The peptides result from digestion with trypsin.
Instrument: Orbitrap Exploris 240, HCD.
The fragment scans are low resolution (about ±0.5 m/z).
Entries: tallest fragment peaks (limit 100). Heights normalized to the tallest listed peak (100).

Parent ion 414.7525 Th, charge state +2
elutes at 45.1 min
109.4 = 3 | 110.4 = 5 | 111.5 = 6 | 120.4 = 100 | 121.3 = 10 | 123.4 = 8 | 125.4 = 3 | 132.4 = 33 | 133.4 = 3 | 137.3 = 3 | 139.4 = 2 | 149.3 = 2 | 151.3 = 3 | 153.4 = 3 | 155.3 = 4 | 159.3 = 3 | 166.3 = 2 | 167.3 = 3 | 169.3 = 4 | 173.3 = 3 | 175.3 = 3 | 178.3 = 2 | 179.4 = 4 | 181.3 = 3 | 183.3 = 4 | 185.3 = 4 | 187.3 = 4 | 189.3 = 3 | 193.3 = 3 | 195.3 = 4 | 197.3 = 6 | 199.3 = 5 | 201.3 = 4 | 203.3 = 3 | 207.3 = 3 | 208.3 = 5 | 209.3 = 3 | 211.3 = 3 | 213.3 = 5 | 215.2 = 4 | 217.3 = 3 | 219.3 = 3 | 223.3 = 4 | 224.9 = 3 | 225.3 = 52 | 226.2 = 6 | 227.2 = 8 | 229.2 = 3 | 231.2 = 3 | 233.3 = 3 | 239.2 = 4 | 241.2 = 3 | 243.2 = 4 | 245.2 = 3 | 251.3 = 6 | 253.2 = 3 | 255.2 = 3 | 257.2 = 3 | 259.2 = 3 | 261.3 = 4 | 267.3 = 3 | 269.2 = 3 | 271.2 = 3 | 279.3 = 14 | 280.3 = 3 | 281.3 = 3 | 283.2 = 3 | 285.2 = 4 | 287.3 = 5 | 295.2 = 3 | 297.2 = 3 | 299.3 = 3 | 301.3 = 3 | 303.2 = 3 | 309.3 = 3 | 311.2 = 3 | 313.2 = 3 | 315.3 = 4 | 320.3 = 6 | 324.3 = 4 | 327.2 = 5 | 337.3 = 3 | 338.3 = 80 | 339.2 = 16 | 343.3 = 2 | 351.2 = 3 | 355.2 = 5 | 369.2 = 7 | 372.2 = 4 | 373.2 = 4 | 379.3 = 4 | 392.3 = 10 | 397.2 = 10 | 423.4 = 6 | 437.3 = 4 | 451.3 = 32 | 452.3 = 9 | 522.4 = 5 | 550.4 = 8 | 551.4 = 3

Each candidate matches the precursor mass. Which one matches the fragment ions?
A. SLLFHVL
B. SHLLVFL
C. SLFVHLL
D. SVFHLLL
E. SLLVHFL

Answer: B, SHLLVFL. Matched b and y ions: 4 for A, 6 for B, 4 for C, 3 for D and 4 for E.

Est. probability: 0.90
Assignments: [(120.4, "imm. F"), (338.3, "b3"), (225.3, "b2"), (132.4, "y1"), (451.3, "b4"), (279.3, "y2"), (452.3, "b4+i"), (550.4, "b5"), (320.3, "b3-H2O"), (551.4, "b5+i")]